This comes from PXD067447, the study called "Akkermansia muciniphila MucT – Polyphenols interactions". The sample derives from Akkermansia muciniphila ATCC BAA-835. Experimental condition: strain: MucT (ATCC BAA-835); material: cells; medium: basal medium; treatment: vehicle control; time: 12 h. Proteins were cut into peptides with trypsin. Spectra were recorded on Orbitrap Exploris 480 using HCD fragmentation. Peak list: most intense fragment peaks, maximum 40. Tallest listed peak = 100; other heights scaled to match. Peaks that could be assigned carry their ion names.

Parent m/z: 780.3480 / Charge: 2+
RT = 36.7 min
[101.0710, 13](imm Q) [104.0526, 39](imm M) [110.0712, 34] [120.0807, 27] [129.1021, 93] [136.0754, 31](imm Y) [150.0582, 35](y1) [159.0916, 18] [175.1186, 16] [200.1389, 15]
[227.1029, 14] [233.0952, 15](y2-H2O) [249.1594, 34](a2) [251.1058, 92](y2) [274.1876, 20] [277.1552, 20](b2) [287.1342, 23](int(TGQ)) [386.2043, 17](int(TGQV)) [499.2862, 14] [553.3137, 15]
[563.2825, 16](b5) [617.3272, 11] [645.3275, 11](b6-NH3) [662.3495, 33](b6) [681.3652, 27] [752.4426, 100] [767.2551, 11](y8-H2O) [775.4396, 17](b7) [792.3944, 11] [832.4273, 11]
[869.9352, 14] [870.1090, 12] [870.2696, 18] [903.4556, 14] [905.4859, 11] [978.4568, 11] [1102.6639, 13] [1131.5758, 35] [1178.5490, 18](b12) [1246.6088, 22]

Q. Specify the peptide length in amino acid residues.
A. The peptide has 15 residues.

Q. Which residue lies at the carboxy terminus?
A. M = methionine.

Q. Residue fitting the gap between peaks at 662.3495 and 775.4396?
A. The residue matching the gap of 113.0901 is leucine or isoleucine (L/I), residue mass 113.0841.

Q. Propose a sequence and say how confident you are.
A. YITGQVIACDGGMTM, probability 99%

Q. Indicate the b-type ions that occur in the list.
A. b2, b5, b6, b7 and b12.

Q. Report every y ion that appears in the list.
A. y1 and y2.

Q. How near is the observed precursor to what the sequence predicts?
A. The computed m/z is 780.3488; the error is therefore -1.0 ppm.